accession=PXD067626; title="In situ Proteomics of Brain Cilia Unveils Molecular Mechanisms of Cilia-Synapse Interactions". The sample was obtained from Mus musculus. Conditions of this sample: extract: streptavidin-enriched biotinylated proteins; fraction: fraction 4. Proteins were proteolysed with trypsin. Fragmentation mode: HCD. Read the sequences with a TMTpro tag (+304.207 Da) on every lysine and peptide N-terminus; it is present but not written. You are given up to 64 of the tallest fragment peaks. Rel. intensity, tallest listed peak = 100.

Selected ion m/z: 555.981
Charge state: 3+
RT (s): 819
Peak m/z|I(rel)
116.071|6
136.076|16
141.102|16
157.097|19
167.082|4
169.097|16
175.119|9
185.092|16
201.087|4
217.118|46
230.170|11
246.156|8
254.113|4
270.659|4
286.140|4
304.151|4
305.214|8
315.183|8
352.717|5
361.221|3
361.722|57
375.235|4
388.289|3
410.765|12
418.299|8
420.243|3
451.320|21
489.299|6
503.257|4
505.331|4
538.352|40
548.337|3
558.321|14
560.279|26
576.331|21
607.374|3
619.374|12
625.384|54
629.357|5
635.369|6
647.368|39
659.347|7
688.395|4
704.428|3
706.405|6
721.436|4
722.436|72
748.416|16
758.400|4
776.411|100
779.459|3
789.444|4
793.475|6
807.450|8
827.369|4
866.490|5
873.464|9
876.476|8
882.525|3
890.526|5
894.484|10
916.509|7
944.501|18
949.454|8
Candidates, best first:
1. PSSAEPAPSSK [99%]
Modified residues: only the fixed ones | Formula: C60[13C]14H122N14[15N]4O24 | Matched intensity: 69% | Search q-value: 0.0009 | Stretches of unproven order: P1-S2
Peak assignments: 141.102 (internal PA-CO) | 157.097 (internal PS-CO) | 167.082 (internal PS-H2O) | 169.097 (internal PA) | 185.092 (internal PS) | 201.087 (internal AE) | 305.214 (tag ion) | 352.717 (y4-H2O 2+) | 361.722 (y4 2+) | 451.320 (y1) | 489.299 (b2) | 538.352 (y2) | 548.337 (a3) | 558.321 (b3-H2O) | 576.331 (b3) | 607.374 (y3-H2O) | 619.374 (a4) | 625.384 (y3) | 629.357 (b4-H2O) | 647.368 (b4) | 704.428 (y4-H2O) | 722.436 (y4) | 748.416 (a5) | 758.400 (b5-H2O) | 776.411 (b5) | 793.475 (y5) | 873.464 (b6) | 890.526 (y6) | 916.509 (a7) | 944.501 (b7)